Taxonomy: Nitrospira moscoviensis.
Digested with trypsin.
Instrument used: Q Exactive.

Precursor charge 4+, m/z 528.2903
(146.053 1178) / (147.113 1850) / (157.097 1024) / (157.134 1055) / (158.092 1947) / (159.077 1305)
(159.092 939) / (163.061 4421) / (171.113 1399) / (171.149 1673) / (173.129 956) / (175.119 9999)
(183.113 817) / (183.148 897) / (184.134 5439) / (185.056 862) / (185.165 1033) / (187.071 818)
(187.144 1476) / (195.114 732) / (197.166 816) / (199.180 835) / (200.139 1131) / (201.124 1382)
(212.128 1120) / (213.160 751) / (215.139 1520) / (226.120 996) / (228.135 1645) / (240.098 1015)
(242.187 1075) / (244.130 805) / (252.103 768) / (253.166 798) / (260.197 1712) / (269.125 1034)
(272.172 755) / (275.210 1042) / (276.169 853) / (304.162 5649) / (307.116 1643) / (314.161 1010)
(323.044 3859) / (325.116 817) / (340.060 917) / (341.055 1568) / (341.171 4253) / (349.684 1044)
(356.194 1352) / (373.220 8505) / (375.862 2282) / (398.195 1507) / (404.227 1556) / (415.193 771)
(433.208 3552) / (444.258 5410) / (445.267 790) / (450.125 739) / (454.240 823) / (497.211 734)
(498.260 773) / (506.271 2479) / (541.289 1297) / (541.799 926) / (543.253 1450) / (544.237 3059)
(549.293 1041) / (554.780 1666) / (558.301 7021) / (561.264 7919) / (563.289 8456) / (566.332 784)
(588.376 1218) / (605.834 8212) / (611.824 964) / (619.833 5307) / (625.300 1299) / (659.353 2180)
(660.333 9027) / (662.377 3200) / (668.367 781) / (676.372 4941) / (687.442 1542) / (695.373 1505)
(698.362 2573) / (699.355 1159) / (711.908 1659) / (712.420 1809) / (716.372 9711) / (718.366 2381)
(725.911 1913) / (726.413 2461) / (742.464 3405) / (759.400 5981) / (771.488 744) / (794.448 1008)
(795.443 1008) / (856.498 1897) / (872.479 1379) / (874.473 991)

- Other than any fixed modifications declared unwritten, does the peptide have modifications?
  Modifications to report: none.

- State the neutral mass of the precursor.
  From (m/z − 1.00728) × 4 we get 2109.132 Da.

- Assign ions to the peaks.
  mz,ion
175.119,y1 +R
304.162,y2 +E
433.208,y3 +E
561.264,y4 +Q
660.333,y5 +V
759.400,y6 +V
872.479,y7 +L
718.366,b5
874.473,b6 +R
506.271,b7^2 +H
563.289,b8^2 +N
375.862,b8^3
619.833,b9^2 +L
676.372,b10^2 +L
725.911,b11^2 +V
158.092,y1-17
415.193,y3-18
543.253,y4-18
544.237,y4-17
541.799,y9-17^2
253.166,b2-17
554.780,b8-17^2
159.092,imm W
726.413,b11^2 isotope

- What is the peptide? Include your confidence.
  RLWFDRHNLLVVQEER
Conf.: very high